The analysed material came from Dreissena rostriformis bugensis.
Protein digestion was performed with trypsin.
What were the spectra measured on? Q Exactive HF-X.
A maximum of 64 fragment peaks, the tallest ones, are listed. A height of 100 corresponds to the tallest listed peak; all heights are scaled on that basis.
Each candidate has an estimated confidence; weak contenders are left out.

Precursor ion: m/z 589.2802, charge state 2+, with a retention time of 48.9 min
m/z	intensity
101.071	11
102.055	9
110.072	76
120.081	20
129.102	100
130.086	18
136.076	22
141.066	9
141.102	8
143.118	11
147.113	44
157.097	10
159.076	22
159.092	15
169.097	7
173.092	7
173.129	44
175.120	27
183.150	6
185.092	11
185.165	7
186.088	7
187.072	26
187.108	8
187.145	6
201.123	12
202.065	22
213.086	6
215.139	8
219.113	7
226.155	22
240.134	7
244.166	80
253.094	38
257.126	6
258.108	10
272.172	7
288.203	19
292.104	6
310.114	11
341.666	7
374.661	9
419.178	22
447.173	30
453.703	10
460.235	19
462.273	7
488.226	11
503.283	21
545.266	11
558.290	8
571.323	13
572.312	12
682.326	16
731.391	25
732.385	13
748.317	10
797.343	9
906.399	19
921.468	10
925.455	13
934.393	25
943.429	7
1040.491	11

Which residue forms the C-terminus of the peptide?
Lysine, written K.

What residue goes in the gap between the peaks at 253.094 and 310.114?
The difference is 57.020, which corresponds to glycine (G), residue mass 57.021.

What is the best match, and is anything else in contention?
HDGHPFGWPK
Assignment confidence: 0.99
Could also be: none in contention

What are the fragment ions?
147.11 = y1, 244.17 = y2, 731.39 = y6, 1040.49 = y9, 253.09 = b2, 310.11 = b3, 447.17 = b4, 748.32 = b7, 374.66 = b7++, 934.39 = b8, 129.10 = y1-H2O, 130.09 = y1-NH3, 226.16 = y2-H2O, 292.10 = b3-H2O, 419.18 = a4, 906.40 = a8, 488.23 = int. PFGW, 110.07 = imm. H, 120.08 = imm. F, 159.09 = imm. W

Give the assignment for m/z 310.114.
Peak m/z 310.114 -> b3: the first 3 residues (HDG), charge 1+.

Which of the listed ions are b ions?
b2, b3, b4, b7 and b8.

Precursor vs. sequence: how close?
The m/z calculates to 589.2805, so the error is -0.5 ppm.

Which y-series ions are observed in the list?
y1, y2, y6 and y9.